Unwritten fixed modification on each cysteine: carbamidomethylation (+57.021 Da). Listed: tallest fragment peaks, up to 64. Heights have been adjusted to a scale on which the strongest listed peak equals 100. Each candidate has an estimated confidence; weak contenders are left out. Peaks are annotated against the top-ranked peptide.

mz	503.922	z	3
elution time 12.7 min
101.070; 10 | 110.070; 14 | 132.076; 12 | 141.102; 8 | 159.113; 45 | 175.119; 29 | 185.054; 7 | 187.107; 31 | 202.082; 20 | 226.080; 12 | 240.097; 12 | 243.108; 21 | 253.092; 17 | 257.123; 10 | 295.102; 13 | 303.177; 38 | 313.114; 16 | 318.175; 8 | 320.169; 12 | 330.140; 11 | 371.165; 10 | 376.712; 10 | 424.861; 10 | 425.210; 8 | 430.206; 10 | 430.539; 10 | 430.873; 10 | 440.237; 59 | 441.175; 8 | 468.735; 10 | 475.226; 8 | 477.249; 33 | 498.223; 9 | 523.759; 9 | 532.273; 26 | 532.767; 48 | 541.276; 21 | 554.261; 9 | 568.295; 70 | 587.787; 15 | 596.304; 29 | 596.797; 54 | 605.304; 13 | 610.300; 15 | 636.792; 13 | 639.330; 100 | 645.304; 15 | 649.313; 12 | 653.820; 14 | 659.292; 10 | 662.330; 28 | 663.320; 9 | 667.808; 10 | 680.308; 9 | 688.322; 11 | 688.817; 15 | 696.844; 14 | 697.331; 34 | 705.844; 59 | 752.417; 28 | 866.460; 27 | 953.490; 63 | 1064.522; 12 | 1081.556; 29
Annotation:
175.119  y1 +R
303.177  y2 +Q
440.237  y3 +H
568.295  y4 +Q
639.330  y5 +A
320.169  y5^2+
752.417  y6 +L
376.712  y6^2+
866.460  y7 +N
953.490  y8 +S
477.249  y8^2+
1081.556  y9 +Q
541.276  y9^2+
605.304  y10^2+ +Q
662.330  y11^2+ +N
705.844  y12^2+ +S
187.107  b2 +VS
468.735  y8-17^2+
1064.522  y9-17
532.273  y9-18^2+
532.767  y9-17^2+
596.304  y10-18^2+
596.797  y10-17^2+
653.820  y11-17^2+
696.844  y12-18^2+
697.331  y12-17^2+
159.113  a2
202.082  internal SN
243.108  internal NQ
257.123  internal QQ
330.140  internal SNQ
371.165  internal NQQ
101.070  immonium Q
110.070  immonium H
Best match: VSNQQSNLAQHQR - 99%
Share of listed intensity explained: 76% | Bond coverage: 12 of 12 | Neutral mass: 1508.744 Da

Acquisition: Conditions of this sample: run type: standard. Method used for fragmentation: HCD. Origin: chemical peptide synthesis.